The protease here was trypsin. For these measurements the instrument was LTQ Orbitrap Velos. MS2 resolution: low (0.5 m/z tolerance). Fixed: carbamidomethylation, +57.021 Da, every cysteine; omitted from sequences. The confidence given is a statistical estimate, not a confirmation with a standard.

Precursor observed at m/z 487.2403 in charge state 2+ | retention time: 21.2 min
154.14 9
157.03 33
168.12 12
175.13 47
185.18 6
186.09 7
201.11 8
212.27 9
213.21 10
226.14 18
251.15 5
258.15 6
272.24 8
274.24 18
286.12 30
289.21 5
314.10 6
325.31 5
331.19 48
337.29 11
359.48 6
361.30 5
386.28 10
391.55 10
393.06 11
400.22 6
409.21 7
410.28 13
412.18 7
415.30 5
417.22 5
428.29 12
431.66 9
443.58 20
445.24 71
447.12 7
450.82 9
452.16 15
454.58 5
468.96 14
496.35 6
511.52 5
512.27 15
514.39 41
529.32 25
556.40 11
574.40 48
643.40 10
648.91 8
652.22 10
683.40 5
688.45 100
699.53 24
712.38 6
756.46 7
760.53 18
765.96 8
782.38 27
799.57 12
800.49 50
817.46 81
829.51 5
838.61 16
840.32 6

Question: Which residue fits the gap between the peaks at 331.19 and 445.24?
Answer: The interval measures 114.05 and matches asparagine (N), residue mass 114.04.

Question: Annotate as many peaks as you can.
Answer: b2+ at 157.03, y1+ at 175.13, a3+ at 258.15, y2+ at 274.24, b3+ at 286.12, y3+ at 331.19, b4+ at 400.22, y7++ at 409.21, y4-NH3+ at 428.29, y4+ at 445.24, b5-NH3+ at 512.27, b5+ at 529.32, y5-H2O+ at 556.40, y5+ at 574.40, b6+ at 643.40, b7-NH3+ at 683.40, y6+ at 688.45, b8-NH3+ at 782.38, y7+ at 817.46

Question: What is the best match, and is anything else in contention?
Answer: GVENENGVR (near certain, 99%)

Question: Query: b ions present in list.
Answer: b2, b3, b4, b5 and b6.

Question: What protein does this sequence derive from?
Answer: ATP-dependent RNA helicase (CGC20_32725, A0A3S5H7H8), residues 394 to 402.

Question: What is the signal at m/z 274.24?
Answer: The ion at m/z 274.24 is y2+, corresponding to the last 2 residues (VR), charge 1+.